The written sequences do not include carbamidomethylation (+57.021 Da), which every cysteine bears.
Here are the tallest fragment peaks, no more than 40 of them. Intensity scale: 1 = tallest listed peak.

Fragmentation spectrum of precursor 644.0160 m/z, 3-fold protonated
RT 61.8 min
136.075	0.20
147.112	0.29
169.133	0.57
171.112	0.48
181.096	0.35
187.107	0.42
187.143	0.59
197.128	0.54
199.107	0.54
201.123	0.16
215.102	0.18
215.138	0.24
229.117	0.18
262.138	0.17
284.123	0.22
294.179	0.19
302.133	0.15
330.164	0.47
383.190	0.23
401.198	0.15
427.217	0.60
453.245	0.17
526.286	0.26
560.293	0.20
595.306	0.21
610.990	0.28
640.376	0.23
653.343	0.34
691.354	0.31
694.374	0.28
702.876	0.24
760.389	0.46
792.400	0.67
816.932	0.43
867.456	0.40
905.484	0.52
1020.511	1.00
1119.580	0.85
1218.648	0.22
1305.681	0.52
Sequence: VPTIDVSVVDLTCRLDK
Assignment confidence: very high, 99%
Modified residues: only the fixed ones
Theoretical neutral mass: 1929.0241 Da
Explained intensity: 93%
Bond coverage: 14 of 16
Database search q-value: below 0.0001
Order taken from the database: C13-L15
Peak labels: 147.112: y1, 169.133: a2, 171.112: PT-28 internal, 181.096: PT-18 internal, 187.107: VS internal, 187.143: TI-28 internal, 197.128: b2, 199.107: PT internal, 201.123: ID-28 internal, 215.102: DV internal, 215.138: TI internal, 229.117: ID internal, 262.138: y2, 284.123: DVS-18 internal, 302.133: DVS internal, 330.164: TID internal, 401.198: DVSV internal, 427.217: PTID internal, 453.245: y7^2, 526.286: b5, 560.293: y9^2, 610.990: y16^3, 653.343: y11^2, 691.354: y5, 694.374: b7-18, 702.876: y12^2, 760.389: y13^2, 792.400: y6, 816.932: y14^2, 867.456: y15^2, 905.484: y7, 1020.511: y8, 1119.580: y9, 1218.648: y10, 1305.681: y11

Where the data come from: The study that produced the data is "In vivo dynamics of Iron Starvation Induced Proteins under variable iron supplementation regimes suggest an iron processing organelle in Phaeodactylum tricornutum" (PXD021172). organism=Phaeodactylum tricornutum. Conditions of this sample: material: cells. For digestion, trypsin was used. The instrument in this experiment was Q Exactive Plus.